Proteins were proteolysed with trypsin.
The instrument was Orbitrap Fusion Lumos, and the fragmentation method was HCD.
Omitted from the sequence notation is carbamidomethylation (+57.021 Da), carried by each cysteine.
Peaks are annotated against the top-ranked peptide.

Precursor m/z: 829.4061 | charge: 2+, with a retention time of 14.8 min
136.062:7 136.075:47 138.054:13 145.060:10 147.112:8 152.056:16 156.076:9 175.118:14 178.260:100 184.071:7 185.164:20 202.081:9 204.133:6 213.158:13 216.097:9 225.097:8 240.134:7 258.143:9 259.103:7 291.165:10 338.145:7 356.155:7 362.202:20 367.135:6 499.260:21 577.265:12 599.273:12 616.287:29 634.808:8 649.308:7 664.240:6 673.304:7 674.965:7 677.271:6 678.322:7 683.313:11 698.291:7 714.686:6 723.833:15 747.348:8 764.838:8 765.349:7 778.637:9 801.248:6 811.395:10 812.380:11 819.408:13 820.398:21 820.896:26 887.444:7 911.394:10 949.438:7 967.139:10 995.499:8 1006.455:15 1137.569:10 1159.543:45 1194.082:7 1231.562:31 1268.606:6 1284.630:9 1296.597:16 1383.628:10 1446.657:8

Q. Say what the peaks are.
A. y1+ = 147.11 | int GGT = 216.10 | y2-NH3+ = 258.14 | b5-H2O+ = 356.16 | y3+ = 362.20 | y4+ = 499.26 | b14-H2O++ = 683.31 | b15-H2O++ = 747.35 | b9+ = 819.41 | p-H2O++ = 820.40 | p-NH3++ = 820.90 | y8+ = 995.50 | y10+ = 1137.57 | b12+ = 1159.54 | a13+ = 1268.61 | y11+ = 1284.63 | b13+ = 1296.60 | b14+ = 1383.63

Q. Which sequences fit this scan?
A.
  GGGTTFAARPQDHSQK (confidence 0.99)

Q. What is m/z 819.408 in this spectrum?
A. The peak at m/z 819.408 comes from b9+, that is, the first 9 residues (GGGTTFAAR), charge 1+.

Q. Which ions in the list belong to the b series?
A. b9, b12, b13 and b14.

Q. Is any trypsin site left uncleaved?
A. None.